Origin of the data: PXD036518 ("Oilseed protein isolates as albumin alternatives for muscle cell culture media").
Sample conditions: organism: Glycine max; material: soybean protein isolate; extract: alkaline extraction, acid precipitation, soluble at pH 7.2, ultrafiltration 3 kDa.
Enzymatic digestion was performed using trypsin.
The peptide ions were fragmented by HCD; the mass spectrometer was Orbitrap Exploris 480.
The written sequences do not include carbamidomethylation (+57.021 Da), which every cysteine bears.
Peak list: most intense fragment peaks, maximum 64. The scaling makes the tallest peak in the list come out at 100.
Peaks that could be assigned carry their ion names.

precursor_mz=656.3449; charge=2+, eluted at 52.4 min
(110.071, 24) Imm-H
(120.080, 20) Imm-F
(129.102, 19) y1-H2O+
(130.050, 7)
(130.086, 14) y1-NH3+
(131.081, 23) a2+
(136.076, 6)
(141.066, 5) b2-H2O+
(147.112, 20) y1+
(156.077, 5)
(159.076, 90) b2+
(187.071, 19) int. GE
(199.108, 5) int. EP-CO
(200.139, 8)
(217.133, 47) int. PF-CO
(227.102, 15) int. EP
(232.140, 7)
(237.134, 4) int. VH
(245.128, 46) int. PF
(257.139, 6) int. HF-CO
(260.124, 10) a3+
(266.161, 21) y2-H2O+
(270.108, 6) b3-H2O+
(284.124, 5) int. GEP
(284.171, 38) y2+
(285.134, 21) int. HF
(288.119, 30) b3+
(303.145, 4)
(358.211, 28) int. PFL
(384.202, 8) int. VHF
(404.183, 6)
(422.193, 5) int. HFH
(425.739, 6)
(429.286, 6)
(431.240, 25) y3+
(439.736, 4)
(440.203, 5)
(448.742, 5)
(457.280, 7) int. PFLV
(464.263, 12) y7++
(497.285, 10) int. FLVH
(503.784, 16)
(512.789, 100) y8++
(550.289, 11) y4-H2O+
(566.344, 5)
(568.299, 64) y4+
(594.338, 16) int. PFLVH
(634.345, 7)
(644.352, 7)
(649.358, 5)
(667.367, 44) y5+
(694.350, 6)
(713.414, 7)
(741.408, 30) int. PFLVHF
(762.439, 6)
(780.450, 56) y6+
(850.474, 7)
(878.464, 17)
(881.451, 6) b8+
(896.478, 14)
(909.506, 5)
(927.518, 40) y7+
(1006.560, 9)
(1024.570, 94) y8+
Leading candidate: TGEPFLVHFHK
Certainty: 0.99
Lower-ranked matches: none
Modified residues: none | Chemical formula: C63H90N16O15 | Theoretical neutral mass: 1310.6772 Da | Precursor mass error: -1.5 ppm | Share of listed intensity explained: 85% | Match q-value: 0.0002 | Peptide ends: one end was not made by the enzyme